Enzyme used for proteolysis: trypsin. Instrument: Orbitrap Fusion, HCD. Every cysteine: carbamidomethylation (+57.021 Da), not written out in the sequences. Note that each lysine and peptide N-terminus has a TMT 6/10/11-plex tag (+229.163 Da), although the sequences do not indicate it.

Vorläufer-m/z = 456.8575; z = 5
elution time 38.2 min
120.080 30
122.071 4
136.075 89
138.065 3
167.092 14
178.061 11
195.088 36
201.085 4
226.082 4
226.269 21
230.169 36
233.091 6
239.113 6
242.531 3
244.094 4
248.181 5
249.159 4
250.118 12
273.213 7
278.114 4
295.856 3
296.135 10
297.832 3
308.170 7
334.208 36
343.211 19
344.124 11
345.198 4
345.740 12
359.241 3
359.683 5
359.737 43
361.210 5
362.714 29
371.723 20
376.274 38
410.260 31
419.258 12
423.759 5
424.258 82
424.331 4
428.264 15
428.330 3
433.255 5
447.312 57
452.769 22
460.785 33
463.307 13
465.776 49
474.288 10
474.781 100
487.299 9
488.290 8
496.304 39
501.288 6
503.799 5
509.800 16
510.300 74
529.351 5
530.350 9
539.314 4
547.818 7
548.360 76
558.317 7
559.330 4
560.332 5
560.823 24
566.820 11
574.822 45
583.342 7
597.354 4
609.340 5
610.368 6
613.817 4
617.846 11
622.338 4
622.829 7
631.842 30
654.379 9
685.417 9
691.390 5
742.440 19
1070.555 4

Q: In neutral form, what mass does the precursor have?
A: Applying (m/z − 1.00728) × 5 yields 2279.251 Da.

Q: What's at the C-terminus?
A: K, that is, lysine.

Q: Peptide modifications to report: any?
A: Nope.

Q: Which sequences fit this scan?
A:
* MKETAENYLGHTAK	firm

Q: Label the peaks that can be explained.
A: 376.274 [y1] | 447.312 [y2] | 548.360 [y3] | 685.417 [y4] | 343.211 [y4^2+] | 742.440 [y5] | 371.723 [y5^2+] | 428.264 [y6^2+] | 509.800 [y7^2+] | 566.820 [y8^2+] | 361.210 [b1] | 359.737 [b2^2+] | 424.258 [b3^2+] | 474.781 [b4^2+] | 510.300 [b5^2+] | 574.822 [b6^2+] | 631.842 [b7^2+] | 530.350 [y3-H2O] | 334.208 [y4-H2O^2+] | 362.714 [y5-H2O^2+] | 419.258 [y6-H2O^2+] | 622.338 [y9-H2O^2+] | 465.776 [b4-H2O^2+] | 167.092 [internal GH-CO] | 195.088 [internal GH] | 201.085 [internal AE] | 226.082 [internal EN-H2O] | 239.113 [internal HT] | 244.094 [internal EN] | 250.118 [internal NY-CO] | 278.114 [internal NY] | 296.135 [internal GHT] | 308.170 [internal LGH] | 136.075 [Imm-Y] | 230.169 [intact tag]